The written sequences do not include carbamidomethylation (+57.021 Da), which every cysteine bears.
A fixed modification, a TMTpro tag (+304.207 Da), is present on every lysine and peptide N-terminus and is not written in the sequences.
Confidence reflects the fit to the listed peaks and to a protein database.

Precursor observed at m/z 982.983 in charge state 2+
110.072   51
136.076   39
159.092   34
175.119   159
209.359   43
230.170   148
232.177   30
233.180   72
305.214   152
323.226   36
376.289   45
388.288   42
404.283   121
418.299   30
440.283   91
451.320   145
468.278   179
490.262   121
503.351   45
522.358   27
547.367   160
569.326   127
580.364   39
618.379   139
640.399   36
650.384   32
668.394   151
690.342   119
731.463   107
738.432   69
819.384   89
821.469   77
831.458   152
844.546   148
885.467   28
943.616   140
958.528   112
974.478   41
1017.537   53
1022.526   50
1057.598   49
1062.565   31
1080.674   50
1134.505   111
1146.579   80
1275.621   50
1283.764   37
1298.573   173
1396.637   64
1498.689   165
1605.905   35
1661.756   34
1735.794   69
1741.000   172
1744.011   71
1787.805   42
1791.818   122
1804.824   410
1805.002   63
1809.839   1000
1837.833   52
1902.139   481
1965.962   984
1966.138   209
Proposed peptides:
  YTVYWEEAESEVR (secure)
Modifications: only the fixed ones
Calculated mass: 1963.9488 Da
Backbone bonds with an ion: 9 of 12
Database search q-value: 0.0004
Organism: Python bivittatus
Precursor neutral mass: 1963.951 Da
Stretches of unproven order: A8-E9, S10-V12
Identified fragments:
m/z 136.08: imm Y
m/z 159.09: imm W
m/z 175.12: y1
m/z 305.21: whole tag
m/z 440.28: a1
m/z 468.28: b1
m/z 490.26: y4
m/z 569.33: b2
m/z 640.40: a3
m/z 650.38: b3-H2O
m/z 668.39: b3
m/z 690.34: y6
m/z 819.38: y7
m/z 831.46: b4
m/z 1017.54: b5
m/z 1134.51: y9
m/z 1146.58: b6
m/z 1275.62: b7
m/z 1396.64: y11

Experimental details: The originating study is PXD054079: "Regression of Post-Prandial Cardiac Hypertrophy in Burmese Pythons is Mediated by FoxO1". Source organism: Python bivittatus. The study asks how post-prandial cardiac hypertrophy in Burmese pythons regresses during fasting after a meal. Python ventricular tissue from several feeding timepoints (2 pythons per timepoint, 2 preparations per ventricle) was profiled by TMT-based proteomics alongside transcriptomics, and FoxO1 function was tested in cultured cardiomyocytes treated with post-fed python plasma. Experimental condition: material: heart ventricle tissue; mixed: pooled feeding timepoints (TMT multiplex). Peptides were produced with trypsin as the protease. Instrument = Q Exactive HF-X. Fragment m/z values are singly charged equivalents where a charge could be assigned, and as recorded otherwise.